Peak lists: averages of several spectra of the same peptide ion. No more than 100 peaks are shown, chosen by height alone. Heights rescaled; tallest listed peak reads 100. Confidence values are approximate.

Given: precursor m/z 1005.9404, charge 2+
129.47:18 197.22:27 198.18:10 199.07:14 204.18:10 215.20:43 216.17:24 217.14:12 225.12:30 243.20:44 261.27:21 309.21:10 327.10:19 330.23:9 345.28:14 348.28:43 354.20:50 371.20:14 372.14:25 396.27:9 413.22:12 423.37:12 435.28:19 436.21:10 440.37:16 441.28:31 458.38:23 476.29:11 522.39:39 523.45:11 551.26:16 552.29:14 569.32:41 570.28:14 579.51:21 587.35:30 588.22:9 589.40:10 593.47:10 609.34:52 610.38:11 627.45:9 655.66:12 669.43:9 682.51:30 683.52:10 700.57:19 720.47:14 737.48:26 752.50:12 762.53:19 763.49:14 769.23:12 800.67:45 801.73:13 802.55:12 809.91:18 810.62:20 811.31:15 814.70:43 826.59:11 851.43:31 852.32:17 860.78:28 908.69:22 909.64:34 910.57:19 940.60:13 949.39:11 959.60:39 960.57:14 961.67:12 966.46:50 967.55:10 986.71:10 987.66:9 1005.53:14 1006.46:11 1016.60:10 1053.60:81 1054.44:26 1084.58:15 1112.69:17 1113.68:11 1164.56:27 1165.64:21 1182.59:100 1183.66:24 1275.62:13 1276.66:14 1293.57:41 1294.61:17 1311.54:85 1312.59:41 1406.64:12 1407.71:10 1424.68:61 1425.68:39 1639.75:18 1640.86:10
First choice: ELESQLEESDNQSSSSGGK - 99%
Modifications: none
Chemical formula: C78H127N23O39
Calculated monoisotopic mass: 2009.8662 Da
Intensity explained: 54%
Assignments: 204.18 (y2); 215.20 (a2); 225.12 (b2-H2O); 243.20 (b2); 261.27 (y3); 330.23 (y4-H2O); 348.28 (y4); 354.20 (b3-H2O); 372.14 (b3); 435.28 (y5); 441.28 (b4-H2O); 522.39 (y6); 523.45 (y6 isotope); 569.32 (b5-H2O); 587.35 (b5); 588.22 (b5 isotope); 609.34 (y7); 610.38 (y7 isotope); 737.48 (y8); 851.43 (y9); 852.32 (y9 isotope); 966.46 (y10); 967.55 (y10 isotope); 1053.60 (y11); 1054.44 (y11 isotope); 1164.56 (y12-H2O); 1165.64 (y12-H2O isotope); 1182.59 (y12); 1183.66 (y12 isotope); 1311.54 (y13); 1312.59 (y13 isotope); 1406.64 (y14-H2O); 1407.71 (y14-H2O isotope); 1424.68 (y14); 1425.68 (y14 isotope); 1639.75 (y16); 1640.86 (y16 isotope)

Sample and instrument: Organism(s): Zea mays. Peptides were fragmented with HCD. MS2 resolution: low (0.5 m/z tolerance).